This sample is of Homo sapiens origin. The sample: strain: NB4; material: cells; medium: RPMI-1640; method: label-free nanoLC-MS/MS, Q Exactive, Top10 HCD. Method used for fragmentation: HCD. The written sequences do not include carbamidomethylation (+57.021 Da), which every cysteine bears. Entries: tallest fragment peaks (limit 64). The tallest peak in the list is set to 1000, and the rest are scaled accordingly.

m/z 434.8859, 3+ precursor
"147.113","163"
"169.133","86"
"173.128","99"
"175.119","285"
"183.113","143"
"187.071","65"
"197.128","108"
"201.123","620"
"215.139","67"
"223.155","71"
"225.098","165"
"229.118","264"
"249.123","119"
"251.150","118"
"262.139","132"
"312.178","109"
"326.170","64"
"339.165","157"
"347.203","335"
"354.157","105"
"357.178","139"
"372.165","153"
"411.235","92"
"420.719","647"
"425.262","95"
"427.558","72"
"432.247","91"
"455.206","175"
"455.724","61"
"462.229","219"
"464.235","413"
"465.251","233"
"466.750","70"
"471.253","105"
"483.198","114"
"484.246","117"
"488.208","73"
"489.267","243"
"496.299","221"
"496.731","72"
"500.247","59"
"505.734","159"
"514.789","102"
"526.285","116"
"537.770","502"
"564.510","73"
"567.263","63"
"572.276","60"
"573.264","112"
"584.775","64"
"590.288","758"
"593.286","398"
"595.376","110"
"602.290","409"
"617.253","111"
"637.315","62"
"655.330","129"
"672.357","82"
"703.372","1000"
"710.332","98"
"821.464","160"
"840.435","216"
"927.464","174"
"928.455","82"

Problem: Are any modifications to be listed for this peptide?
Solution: No, none to report.

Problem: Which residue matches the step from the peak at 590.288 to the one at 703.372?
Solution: The residue matching the gap of 113.084 is leucine or isoleucine (L/I), residue mass 113.084.

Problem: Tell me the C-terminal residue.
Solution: The residue is arginine (R).

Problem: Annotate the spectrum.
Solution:
m/z 175.119: y_1
m/z 187.071: internal-DA
m/z 201.123: a_2
m/z 223.155: internal-HL-28
m/z 225.098: internal-SH
m/z 229.118: b_2
m/z 251.150: internal-HL
m/z 347.203: y_3
m/z 354.157: internal-FSH-18
m/z 357.178: internal-LQD
m/z 372.165: internal-FSH
m/z 420.719: y_7^2
m/z 455.724: y_8-17^2
m/z 462.229: y_4
m/z 464.235: y_8^2
m/z 505.734: b_9-17^2
m/z 537.770: y_9^2
m/z 572.276: y_5-18
m/z 573.264: y_5-17
m/z 590.288: y_5
m/z 593.286: y_10-18^2
m/z 602.290: y_10^2
m/z 703.372: y_6
m/z 840.435: y_7
m/z 927.464: y_8

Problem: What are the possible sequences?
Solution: VEFSHLQDATR (prob. 0.99)

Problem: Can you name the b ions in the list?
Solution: b2.